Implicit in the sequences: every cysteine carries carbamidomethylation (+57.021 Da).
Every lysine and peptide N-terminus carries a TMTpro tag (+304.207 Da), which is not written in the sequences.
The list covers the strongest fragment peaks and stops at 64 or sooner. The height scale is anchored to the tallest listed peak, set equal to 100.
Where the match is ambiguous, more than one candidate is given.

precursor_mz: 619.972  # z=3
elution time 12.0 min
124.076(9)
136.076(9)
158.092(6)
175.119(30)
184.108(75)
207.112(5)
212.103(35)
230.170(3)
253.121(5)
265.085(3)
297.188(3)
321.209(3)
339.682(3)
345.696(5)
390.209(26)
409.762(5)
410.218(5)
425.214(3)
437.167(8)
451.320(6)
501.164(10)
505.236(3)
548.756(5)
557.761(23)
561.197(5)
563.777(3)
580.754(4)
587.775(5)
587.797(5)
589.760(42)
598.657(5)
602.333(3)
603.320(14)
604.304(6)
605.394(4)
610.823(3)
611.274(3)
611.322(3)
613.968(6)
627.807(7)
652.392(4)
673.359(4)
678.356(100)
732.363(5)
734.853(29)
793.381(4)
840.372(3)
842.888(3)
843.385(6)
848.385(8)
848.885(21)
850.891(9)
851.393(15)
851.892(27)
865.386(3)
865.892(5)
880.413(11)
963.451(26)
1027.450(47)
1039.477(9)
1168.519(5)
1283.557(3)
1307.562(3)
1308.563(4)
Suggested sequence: NRDEGSYQVDQSR (99%)
Modified residues: only the fixed ones
Molecular formula: C69[13C]7H121N23[15N]2O29
Explained intensity: 23%
Bond coverage: 8 of 12
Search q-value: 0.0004
Neutral mass: 1856.894 Da
Peak assignments:
m/z 136.076: imm(Y)
m/z 158.092: y1-NH3+
m/z 175.119: y1+
m/z 253.121: y4++
m/z 345.696: b3++
m/z 390.209: y3+
m/z 410.218: b4++
m/z 437.167: int(EGSY)
m/z 505.236: y4+
m/z 563.777: b7++
m/z 604.304: y5+
m/z 613.968: precursor-H2O+++
m/z 627.807: b8++
m/z 673.359: b3-NH3+
m/z 732.363: y6+
m/z 734.853: b10++
m/z 1039.477: y9+
m/z 1168.519: y10+
m/z 1283.557: y11+

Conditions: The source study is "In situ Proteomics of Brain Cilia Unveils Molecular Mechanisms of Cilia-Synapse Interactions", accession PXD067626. The sample under study is from Mus musculus. Experimental condition: extract: streptavidin-enriched biotinylated proteins; fraction: fraction 2. Protease for the digest: trypsin. Ion dissociation was performed by HCD.